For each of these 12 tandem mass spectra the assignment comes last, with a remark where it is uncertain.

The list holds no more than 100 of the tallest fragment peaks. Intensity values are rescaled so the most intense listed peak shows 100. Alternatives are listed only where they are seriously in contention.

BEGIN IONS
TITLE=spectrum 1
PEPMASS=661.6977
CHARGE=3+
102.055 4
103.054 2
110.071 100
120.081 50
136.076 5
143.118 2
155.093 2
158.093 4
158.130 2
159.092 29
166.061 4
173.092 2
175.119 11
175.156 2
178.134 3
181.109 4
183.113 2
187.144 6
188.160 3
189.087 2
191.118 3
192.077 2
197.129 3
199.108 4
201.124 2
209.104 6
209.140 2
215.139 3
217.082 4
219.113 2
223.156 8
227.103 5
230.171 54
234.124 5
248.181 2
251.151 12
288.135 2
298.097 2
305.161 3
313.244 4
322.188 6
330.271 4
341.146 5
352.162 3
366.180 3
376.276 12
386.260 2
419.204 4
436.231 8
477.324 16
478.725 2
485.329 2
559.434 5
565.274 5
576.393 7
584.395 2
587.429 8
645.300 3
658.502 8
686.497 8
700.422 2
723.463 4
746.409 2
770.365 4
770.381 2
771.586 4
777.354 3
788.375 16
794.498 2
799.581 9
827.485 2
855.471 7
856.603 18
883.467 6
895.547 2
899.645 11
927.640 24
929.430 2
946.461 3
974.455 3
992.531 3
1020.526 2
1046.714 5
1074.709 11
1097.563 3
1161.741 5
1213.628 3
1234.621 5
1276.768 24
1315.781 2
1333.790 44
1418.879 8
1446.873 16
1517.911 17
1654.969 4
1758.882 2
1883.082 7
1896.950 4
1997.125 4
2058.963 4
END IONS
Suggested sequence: [TMT6plex]-DGNGNTWLTAFVTK[TMT6plex] at M+1
Match probability: 95%
Peak labels:
y1 +K[TMT6plex] 376.28
y2 +T 477.32
y3 +V 576.39
y4 +F 723.46
y5 +A 794.50
y6 +T 895.55
b6 788.38
b7 +W 974.46
b6-H2O 770.37
a7 946.46
imm. F 120.08
imm. W 159.09
whole tag 230.17

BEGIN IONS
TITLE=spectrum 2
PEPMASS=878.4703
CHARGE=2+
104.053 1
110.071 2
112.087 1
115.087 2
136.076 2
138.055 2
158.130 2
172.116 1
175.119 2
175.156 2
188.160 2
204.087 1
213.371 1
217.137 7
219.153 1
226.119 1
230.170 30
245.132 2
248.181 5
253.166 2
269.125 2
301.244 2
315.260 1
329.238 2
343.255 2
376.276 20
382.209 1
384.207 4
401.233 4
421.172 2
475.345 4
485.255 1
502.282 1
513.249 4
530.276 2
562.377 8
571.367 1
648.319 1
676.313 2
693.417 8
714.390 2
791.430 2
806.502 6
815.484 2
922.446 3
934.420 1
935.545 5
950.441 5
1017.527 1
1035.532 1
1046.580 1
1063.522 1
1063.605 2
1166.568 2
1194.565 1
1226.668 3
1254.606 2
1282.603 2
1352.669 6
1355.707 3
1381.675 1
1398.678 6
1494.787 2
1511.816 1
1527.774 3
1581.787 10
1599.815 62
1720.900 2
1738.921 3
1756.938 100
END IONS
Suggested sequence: MLREYQELMSVK[TMT6plex]
Match probability: 99%
Peak labels:
y1 +K[TMT6plex] 376.28
y2 +V 475.35
y3 +S 562.38
y4 +M 693.42
y5 +L 806.50
y6 +E 935.55
y7 +Q 1063.61
y8 +Y 1226.67
y9 +E 1355.71
y10 +R 1511.82
b2 +ML 245.13
b3 +R 401.23
b4 +E 530.28
b7 +YQE 950.44
b8 +L 1063.52
b9 +M 1194.57
y7-NH3 1046.58
y10-NH3 1494.79
b3-NH3 384.21
b4-NH3 513.25
b5-NH3 676.31
a2 217.14
a4 502.28
a7 922.45
a8 1035.53
a9 1166.57
int(EYQ) 421.17
imm. M 104.05
imm. R-NH3 112.09
imm. Y 136.08
whole tag 230.17

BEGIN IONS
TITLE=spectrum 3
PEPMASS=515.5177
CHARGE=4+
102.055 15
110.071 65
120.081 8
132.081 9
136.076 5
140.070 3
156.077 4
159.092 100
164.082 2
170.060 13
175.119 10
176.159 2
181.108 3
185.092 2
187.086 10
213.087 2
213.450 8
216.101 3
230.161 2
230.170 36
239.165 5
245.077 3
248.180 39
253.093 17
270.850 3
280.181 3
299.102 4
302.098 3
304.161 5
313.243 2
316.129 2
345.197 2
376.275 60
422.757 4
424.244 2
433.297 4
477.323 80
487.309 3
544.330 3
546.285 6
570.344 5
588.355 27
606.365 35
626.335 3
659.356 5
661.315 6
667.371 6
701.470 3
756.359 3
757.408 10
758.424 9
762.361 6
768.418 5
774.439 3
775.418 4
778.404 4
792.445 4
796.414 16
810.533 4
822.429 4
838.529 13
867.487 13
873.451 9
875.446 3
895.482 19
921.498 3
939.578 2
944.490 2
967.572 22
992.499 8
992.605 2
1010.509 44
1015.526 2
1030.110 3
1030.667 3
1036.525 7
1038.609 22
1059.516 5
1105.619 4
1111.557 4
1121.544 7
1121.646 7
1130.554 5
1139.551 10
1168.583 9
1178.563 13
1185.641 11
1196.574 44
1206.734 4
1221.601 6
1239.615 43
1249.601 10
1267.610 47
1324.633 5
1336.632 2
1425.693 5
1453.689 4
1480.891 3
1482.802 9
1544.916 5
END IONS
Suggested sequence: HDGK[TMT6plex]EVDEGAWETK[TMT6plex]
Match probability: 99%
Peak labels:
y1 +K[TMT6plex] 376.28
y2 +T 477.32
y2^2+ 239.17
y3 +E 606.37
y4 +W 792.45
b2 +HD 253.09
b4 +GK[TMT6plex] 667.37
b5 +E 796.41
b6 +V 895.48
b7 +D 1010.51
b8 +E 1139.55
b9 +G 1196.57
b10 +A 1267.61
b11 +W 1453.69
y2-H2O^2+ 230.16
y3-H2O 588.36
y4-H2O 774.44
y4-NH3 775.42
b5-H2O 778.40
b7-H2O 992.50
b8-H2O 1121.54
b9-H2O 1178.56
b10-H2O 1249.60
a5 768.42
a6 867.49
a8 1111.56
a9 1168.58
a10 1239.62
a11 1425.69
int(DE) 245.08
int(DEG) 302.10
int(WE) 316.13
int(K[TMT6plex]E) 487.31
int(GK[TMT6plex]E) 544.33
int(DGK[TMT6plex]E) 659.36
imm. E 102.06
imm. H 110.07
imm. W 159.09
whole tag 230.17

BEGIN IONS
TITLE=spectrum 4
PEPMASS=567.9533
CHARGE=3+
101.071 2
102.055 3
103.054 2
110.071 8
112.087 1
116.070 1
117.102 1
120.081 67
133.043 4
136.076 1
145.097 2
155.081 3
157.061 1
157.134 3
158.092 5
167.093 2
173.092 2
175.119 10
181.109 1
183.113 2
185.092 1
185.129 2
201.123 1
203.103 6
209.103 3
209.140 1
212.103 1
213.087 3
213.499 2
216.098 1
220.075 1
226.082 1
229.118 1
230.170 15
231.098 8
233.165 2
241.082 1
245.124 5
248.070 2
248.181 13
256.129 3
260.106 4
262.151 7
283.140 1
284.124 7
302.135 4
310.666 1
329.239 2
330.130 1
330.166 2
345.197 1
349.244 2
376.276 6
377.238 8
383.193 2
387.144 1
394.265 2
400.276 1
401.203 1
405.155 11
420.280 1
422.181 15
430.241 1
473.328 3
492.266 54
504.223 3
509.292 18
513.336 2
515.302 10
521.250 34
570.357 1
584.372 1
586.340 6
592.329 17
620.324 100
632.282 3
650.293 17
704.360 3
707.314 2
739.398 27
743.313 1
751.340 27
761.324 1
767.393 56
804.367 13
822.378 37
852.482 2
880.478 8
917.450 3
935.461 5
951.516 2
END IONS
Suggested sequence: [TMT6plex]-FDQFLATEVC[Carbamidomethyl]SR
Match probability: 99%
Peak labels:
y1 +R 175.12
y2 +S 262.15
y3 +C[Carbamidomethyl] 422.18
y4 +V 521.25
y5 +E 650.29
y6 +T 751.34
y7 +A 822.38
y8 +L 935.46
b1 +[TMT6plex]-F 377.24
b2 +D 492.27
b3 +Q 620.32
b4 +F 767.39
b5 +L 880.48
b6 +A 951.52
y1-NH3 158.09
y2-NH3 245.12
y3-NH3 405.16
y4-NH3 504.22
y5-H2O 632.28
y7-H2O 804.37
y8-H2O 917.45
a1 349.24
a3 592.33
a4 739.40
a5 852.48
int(AT-CO) 145.10
int(AT-H2O) 155.08
int(LA-CO) 157.13
int(AT) 173.09
int(LA) 185.13
int(EV-CO) 201.12
int(TE-CO) 203.10
int(TE-H2O) 213.09
int(C[Carbamidomethyl]S-CO) 220.08
int(EV) 229.12
int(TE) 231.10
int(C[Carbamidomethyl]S) 248.07
int(VC[Carbamidomethyl]) 260.11
int(ATE-H2O) 284.12
int(ATE) 302.14
int(TEV) 330.17
int(ATEV) 401.20
imm. Q 101.07
imm. E 102.06
imm. R-NH3 112.09
imm. F 120.08
imm. C(cam) 133.04
whole tag 230.17

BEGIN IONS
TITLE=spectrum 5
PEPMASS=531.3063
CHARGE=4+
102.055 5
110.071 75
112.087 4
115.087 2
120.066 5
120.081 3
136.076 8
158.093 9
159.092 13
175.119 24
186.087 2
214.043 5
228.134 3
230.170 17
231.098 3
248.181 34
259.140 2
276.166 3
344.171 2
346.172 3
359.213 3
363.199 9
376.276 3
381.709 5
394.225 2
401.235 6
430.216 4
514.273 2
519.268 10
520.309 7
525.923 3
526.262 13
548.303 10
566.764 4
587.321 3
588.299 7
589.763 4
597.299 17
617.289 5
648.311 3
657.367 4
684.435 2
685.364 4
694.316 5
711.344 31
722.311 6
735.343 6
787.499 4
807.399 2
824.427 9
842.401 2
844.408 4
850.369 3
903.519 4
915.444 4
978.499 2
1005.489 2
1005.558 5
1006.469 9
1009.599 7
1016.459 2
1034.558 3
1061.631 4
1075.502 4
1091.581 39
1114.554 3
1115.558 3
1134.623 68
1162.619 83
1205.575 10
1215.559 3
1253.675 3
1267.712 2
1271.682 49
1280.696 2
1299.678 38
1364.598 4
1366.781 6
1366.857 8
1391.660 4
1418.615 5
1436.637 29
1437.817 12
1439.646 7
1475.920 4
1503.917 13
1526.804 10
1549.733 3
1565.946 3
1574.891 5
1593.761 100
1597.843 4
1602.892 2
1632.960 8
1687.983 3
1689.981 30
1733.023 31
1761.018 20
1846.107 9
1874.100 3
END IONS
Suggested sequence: [TMT6plex]-AAVGRPLDK[TMT6plex]HEGALET
Match probability: 75%
Next best: other - 25%
Peak labels:
y1 +T 120.07
b5 684.44
b8 +PLD 1009.60
b9 +K[TMT6plex] 1366.86
b10 +H 1503.92
b11 +E 1632.96
b12 +G 1689.98
b13 +A 1761.02
b14 +L 1874.10
y1-H2O 102.06
y2-H2O 231.10
y8-H2O^2+ 548.30
a10 1475.92
a13 1733.02
a14 1846.11
imm. H 110.07
imm. R-NH3 112.09
whole tag 230.17

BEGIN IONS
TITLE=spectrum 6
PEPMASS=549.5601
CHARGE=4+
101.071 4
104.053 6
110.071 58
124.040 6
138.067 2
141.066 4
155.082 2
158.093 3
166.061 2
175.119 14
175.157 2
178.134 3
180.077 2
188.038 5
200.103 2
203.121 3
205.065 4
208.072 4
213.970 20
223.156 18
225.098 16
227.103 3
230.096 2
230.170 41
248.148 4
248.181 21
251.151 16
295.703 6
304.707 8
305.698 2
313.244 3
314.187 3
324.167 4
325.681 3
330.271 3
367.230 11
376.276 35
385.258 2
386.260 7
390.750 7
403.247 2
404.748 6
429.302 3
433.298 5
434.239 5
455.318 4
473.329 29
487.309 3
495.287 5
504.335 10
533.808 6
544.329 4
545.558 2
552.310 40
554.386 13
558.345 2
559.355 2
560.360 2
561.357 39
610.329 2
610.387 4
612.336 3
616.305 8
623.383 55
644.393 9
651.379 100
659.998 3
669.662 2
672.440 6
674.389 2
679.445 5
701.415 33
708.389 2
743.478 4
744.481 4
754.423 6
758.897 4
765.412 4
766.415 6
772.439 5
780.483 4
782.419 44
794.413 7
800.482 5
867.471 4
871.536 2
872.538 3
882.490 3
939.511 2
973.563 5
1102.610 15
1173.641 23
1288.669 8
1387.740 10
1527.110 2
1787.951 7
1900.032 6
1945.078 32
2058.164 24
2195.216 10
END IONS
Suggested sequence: HLK[TMT6plex]AEVDAEK[TMT6plex]PGATDR
Match probability: 99%
Peak labels:
y1 +R 175.12
y6 616.31
y7 +K[TMT6plex] 973.56
y8 +E 1102.61
y9 +A 1173.64
y10 +D 1288.67
y11 +V 1387.74
y12^2+ +E 758.90
y13^2+ +A 794.41
y14 +K[TMT6plex] 1945.08
y15 +L 2058.16
b2 +HL 251.15
b3^2+ +K[TMT6plex] 304.71
b4 +A 679.45
b5^2+ +E 404.75
y1-NH3 158.09
b3-H2O^2+ 295.70
a2 223.16
prec 2195.22
int(K[TMT6plex]AE) 558.35
imm. H 110.07
whole tag 230.17

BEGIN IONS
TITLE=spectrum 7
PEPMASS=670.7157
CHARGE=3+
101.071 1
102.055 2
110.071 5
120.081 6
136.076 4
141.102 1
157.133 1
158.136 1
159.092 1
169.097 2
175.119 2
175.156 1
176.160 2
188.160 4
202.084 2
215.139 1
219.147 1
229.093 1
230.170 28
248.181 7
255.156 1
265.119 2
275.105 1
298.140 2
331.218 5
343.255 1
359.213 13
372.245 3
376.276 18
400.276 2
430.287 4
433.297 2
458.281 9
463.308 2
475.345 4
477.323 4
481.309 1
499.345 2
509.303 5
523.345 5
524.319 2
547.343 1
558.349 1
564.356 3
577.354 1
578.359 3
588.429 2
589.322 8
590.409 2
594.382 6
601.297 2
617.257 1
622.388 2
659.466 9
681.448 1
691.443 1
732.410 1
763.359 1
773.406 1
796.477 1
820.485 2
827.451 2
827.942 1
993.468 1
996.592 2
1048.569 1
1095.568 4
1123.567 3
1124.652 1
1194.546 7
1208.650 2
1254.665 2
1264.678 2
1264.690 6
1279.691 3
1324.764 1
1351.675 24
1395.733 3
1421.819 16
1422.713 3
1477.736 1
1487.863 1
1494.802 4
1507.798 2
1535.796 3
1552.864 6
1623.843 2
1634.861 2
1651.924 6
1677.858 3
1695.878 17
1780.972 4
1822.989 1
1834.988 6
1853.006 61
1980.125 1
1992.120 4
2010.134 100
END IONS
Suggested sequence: [TMT6plex]-EVMPSIQSLDALVK[TMT6plex] plus a sodium ion in place of a proton (+21.982 Da), site not determined
Match probability: 90%
Peak labels:
y1 +K[TMT6plex] 376.28
y2 +V 475.35
y3 +L 588.43
y4 +A 659.47
y5 +D[Cation:Na] 796.48
y7 +SL 996.59
y8 +Q 1124.65
y10 +SI 1324.76
y11 +P 1421.82
y12 +M 1552.86
y13 +V 1651.92
b1 +[TMT6plex]-E 359.21
b2 +V 458.28
b3 +M 589.32
b5 +PS 773.41
b10 1351.68
b11 +A 1422.71
b12 +L 1535.80
b13 +V 1634.86
a1 331.22
a2 430.29
a12 1507.80
prec 2010.13
imm. Q 101.07
imm. E 102.06
whole tag 230.17

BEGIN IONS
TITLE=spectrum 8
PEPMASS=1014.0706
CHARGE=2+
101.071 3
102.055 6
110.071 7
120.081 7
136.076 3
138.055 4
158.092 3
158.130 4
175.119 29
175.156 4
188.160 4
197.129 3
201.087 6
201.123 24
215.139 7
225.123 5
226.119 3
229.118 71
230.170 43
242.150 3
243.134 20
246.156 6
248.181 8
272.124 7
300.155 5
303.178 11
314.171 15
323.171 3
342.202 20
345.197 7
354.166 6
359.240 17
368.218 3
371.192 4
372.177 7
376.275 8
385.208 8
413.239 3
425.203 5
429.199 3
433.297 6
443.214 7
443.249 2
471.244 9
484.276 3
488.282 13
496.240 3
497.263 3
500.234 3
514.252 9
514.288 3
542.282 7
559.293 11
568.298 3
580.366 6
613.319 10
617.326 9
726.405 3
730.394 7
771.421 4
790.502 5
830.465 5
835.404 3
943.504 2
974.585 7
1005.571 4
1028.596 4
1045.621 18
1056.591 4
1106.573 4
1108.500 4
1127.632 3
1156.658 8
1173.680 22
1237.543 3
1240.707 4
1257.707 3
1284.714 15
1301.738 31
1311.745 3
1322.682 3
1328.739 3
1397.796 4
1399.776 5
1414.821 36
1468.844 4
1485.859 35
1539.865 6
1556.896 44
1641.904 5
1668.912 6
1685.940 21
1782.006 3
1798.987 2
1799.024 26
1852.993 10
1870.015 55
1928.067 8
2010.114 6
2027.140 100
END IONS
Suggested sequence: VELEAALQQAK[TMT6plex]EELAR
Match probability: 99%
Peak labels:
y1 +R 175.12
y2 +A 246.16
y3 +L 359.24
y4 +E 488.28
y5 +E 617.33
y6 +K[TMT6plex] 974.59
y7 +A 1045.62
y8 +Q 1173.68
y9 +Q 1301.74
y10 +L 1414.82
y11 +A 1485.86
y12 +A 1556.90
y13 +E 1685.94
y14 +L 1799.02
y15 +E 1928.07
b2 +VE 229.12
b3 +L 342.20
b4 +E 471.24
b5 +A 542.28
b6 +A 613.32
b7 +L 726.41
b12 1539.87
b13 +E 1668.91
y1-NH3 158.09
y7-NH3 1028.60
y8-NH3 1156.66
y9-NH3 1284.71
y10-NH3 1397.80
y11-NH3 1468.84
a2 201.12
a4 443.25
a5 514.29
prec 2027.14
int(EA) 201.09
int(EL-CO) 215.14
int(EL-H2O) 225.12
int(LQ) 242.15
int(EL) 243.13
int(EAA) 272.12
int(LEA) 314.17
int(ELE-H2O) 354.17
int(ELE) 372.18
int(LEAA) 385.21
int(ELEA) 443.21
imm. Q 101.07
imm. E 102.06
whole tag 230.17

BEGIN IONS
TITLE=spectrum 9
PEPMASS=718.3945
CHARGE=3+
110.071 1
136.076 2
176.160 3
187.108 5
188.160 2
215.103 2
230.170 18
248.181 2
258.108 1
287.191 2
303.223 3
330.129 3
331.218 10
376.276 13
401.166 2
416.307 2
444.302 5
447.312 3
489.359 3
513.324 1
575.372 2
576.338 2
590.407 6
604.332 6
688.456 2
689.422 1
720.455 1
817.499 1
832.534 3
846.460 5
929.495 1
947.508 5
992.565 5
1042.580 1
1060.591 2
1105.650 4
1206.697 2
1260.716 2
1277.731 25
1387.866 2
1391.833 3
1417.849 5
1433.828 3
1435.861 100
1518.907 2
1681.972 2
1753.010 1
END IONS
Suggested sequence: DVDAAYMNK[TMT6plex]VELQAK[TMT6plex]
Match probability: 90%
Peak labels:
y1 +K[TMT6plex] 376.28
y2 +A 447.31
y3 +Q 575.37
y4 +L 688.46
y5 +E 817.50
y8 +NK[TMT6plex]V 1387.87
y9 +M 1518.91
y10 +Y 1681.97
y11 +A 1753.01
b2 +DV 215.10
b3 +D 330.13
b4 +A 401.17
a2 187.11
imm. Y 136.08
whole tag 230.17

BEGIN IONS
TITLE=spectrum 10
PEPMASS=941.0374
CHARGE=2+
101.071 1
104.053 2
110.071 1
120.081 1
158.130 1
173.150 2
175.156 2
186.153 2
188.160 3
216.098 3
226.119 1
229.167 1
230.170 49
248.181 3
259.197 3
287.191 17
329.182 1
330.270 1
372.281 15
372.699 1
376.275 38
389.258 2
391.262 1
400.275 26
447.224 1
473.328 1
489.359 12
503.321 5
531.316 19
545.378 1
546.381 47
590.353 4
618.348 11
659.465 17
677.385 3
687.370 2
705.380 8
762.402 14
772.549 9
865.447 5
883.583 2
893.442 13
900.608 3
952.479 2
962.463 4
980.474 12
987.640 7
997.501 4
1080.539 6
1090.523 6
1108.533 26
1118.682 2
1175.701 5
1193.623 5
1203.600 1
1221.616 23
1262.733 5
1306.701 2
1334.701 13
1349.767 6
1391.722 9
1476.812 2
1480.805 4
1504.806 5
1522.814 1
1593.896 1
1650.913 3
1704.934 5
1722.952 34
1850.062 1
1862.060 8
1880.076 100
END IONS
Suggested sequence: [TMT6plex]-GLMSSGMSQLIGLK[TMT6plex] at M+1
Match probability: 90%
Peak labels:
y1 +K[TMT6plex] 376.28
y2 +L 489.36
y3 +G 546.38
y4 +I 659.47
y5 +L 772.55
y6 +Q 900.61
y7 +S 987.64
y8 +M 1118.68
y9 +G 1175.70
y10 +S 1262.73
y11 +S 1349.77
y12 +M 1480.81
y13 +L 1593.90
b1 +[TMT6plex]-G 287.19
b2 +L 400.28
b3 +M 531.32
b4 +S 618.35
b5 +S 705.38
b6 +G 762.40
b7 +M 893.44
b8 +S 980.47
b9 +Q 1108.53
b10 +L 1221.62
b11 +I 1334.70
b12 +G 1391.72
b13 +L 1504.81
y6-NH3 883.58
b5-H2O 687.37
b8-H2O 962.46
b9-H2O 1090.52
b10-H2O 1203.60
a1 259.20
a2 372.28
a3 503.32
a4 590.35
a5 677.39
a7 865.45
a8 952.48
a9 1080.54
a10 1193.62
a11 1306.70
a13 1476.81
prec 1880.08
int(SQ) 216.10
int(SQL) 329.18
imm. Q 101.07
imm. M 104.05
whole tag 230.17

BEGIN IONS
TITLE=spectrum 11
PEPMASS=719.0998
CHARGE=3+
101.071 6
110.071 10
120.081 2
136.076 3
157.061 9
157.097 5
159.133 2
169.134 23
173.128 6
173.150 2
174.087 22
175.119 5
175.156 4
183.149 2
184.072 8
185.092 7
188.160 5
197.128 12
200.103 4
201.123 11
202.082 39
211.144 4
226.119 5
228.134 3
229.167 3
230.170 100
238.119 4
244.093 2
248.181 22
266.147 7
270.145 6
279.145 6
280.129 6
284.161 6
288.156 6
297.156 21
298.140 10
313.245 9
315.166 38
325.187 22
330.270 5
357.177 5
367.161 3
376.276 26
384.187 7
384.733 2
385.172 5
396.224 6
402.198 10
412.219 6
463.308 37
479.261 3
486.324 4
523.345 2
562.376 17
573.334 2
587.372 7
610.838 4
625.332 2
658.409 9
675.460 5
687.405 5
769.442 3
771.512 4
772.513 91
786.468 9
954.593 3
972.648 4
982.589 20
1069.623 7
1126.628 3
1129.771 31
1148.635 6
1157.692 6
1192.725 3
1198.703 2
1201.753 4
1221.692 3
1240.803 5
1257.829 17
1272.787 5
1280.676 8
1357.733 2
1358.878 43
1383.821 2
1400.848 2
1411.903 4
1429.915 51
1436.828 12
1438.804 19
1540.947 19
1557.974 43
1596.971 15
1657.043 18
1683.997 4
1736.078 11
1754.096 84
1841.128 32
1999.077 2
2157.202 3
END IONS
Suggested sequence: NSLSPVQATQK[TMT6plex]PLVSK[TMT6plex]
Match probability: 99%
Peak labels:
y1 +K[TMT6plex] 376.28
y2 +S 463.31
y3 +V 562.38
y4 +L 675.46
y5 +P 772.51
y6 +K[TMT6plex] 1129.77
y7 +Q 1257.83
y8 +T 1358.88
y9 +A 1429.92
y10 +Q 1557.97
y11 +V 1657.04
y12 +P 1754.10
y13 +S 1841.13
b2 +NS 202.08
b3 +L 315.17
b4 +S 402.20
y7-NH3 1240.80
y9-H2O 1411.90
y10-NH3 1540.95
y12-H2O 1736.08
b2-H2O 184.07
b3-H2O 297.16
b3-NH3 298.14
b4-H2O 384.19
b4-NH3 385.17
a2 174.09
int(SP-CO) 157.10
int(PV-CO) 169.13
int(SL-CO) 173.13
int(PL-CO) 183.15
int(SP) 185.09
int(PV) 197.13
int(QA) 200.10
int(SL) 201.12
int(PL) 211.14
int(VQ) 228.13
int(SLS-H2O) 270.15
int(SPV) 284.16
int(SLS) 288.16
int(PVQ) 325.19
int(PVQA) 396.22
int(SPVQ) 412.22
int(QK[TMT6plex]) 486.32
int(TQK[TMT6plex]) 587.37
int(PVQATQ) 625.33
int(ATQK[TMT6plex]) 658.41
imm. Q 101.07
whole tag 230.17

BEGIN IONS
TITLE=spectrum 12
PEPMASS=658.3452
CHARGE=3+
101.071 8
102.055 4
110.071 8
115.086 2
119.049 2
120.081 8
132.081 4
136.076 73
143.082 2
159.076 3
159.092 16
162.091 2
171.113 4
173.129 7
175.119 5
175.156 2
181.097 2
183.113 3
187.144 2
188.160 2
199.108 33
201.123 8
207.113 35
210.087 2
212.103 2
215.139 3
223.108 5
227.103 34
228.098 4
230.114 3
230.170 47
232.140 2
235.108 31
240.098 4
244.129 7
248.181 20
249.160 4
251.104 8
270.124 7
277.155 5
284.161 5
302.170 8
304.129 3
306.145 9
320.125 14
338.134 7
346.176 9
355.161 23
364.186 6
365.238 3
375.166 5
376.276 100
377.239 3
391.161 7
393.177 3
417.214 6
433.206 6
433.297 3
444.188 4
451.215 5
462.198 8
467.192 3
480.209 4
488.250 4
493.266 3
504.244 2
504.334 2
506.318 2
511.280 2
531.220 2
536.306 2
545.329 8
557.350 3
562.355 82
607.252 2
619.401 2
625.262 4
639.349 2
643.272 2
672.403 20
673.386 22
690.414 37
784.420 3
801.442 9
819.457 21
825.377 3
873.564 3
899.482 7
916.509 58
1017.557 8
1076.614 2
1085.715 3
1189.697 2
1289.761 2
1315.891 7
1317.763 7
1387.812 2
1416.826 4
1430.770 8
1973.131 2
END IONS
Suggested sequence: YAASSYLSLTPEQWK[TMT6plex]
Match probability: 99%
Peak labels:
y1 +K[TMT6plex] 376.28
y2 +W 562.36
y3 +Q 690.41
y4 +E 819.46
y5 +P 916.51
y6 +T 1017.56
b2 +YA 235.11
b3 +A 306.15
b4 +S 393.18
b5 +S 480.21
b6 +Y 643.27
y2-NH3 545.33
y3-H2O 672.40
y3-NH3 673.39
y4-H2O 801.44
y5-NH3 899.48
b4-H2O 375.17
b5-H2O 462.20
b6-H2O 625.26
b8-H2O 825.38
a2 207.11
int(AA-CO) 115.09
int(AA) 143.08
int(AS) 159.08
int(TP-CO) 171.11
int(LS-CO) 173.13
int(TP-H2O) 181.10
int(LS-H2O) 183.11
int(LT-CO) 187.14
int(TP) 199.11
int(LS) 201.12
int(AAS-H2O) 212.10
int(LT) 215.14
int(SY-CO) 223.11
int(PE) 227.10
int(AAS) 230.11
int(YL-CO) 249.16
int(SY) 251.10
int(YL) 277.16
int(SLT-H2O) 284.16
int(SLT) 302.17
int(SSY-H2O) 320.13
int(SSY) 338.13
int(SYL-H2O) 346.18
int(PEQ) 355.16
int(SYL) 364.19
int(EQW) 444.19
int(SSYL) 451.22
imm. Q 101.07
imm. E 102.06
imm. Y 136.08
imm. W 159.09
whole tag 230.17

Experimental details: The sample material stems from Homo sapiens. Pilot study mapping proteome and phosphoproteome changes in Barrett's esophagus lesions versus paired adjacent normal squamous tissue and biopsies from non-Barrett's patients. Two cohorts of ten biopsies each (discovery, deeply fractionated; validation, shallow) were TMT-multiplexed, with phosphopeptide enrichment. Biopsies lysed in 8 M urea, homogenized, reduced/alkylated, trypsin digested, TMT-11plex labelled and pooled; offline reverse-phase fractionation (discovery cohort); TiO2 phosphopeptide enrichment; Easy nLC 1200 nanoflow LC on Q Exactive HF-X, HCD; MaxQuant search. Digestion: trypsin. Instrument: Q Exactive HF-X. Peaks come from MaxQuant's processed lists, in which most multiply charged fragments are given as 1+.